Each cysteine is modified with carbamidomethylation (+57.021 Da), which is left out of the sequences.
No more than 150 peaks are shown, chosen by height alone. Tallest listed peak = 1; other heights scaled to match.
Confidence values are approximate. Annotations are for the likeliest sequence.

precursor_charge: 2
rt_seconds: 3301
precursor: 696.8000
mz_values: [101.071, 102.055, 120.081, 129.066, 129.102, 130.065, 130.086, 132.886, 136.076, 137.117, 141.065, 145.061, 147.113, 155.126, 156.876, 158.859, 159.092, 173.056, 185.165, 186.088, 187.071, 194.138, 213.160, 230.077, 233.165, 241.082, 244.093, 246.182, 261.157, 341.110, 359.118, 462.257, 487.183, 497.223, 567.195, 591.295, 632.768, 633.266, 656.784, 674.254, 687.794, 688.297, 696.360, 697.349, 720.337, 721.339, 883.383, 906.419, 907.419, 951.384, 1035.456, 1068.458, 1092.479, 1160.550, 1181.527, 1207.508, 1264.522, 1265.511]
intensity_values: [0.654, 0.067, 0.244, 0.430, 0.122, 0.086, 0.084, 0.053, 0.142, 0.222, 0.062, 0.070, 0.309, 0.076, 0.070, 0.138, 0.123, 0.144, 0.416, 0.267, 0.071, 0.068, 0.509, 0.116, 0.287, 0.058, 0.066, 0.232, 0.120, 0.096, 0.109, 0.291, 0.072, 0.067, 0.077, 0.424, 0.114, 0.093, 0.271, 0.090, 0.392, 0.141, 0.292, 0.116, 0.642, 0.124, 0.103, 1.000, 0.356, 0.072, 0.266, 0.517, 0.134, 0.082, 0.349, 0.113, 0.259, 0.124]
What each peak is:
- a2, 101.071
- Imm-E, 102.055
- b2, 129.066
- y1-H2O, 129.102
- y1-NH3, 130.086
- internal GD-CO, 145.061
- y1, 147.113
- Imm-W, 159.092
- internal GD, 173.056
- b3, 186.088
- internal GE, 187.071
- internal GDG, 230.077
- internal AGD, 244.093
- y2, 246.182
- internal GDGE, 359.118
- y4, 462.257
- b6, 487.183
- y5, 591.295
- y11²⁺, 632.768
- y11²⁺+i, 633.266
- precursor-H2O²⁺, 687.794
- precursor-H2O²⁺+i, 688.297
- y6, 720.337
- y6+i, 721.339
- y7, 906.419
- y7+i, 907.419
- y8, 1035.456
- y9, 1092.479
- y10, 1207.508
- y11, 1264.522
Potential peptides:
  GAGDGEWEESEVK [confident]
Mods: none; Explained intensity: 60%; Protein match: Neuroblast differentiation-associated protein AHNAK (AHNAK, Q09666)

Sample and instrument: Organism of origin: Homo sapiens. Fragmentation: HCD.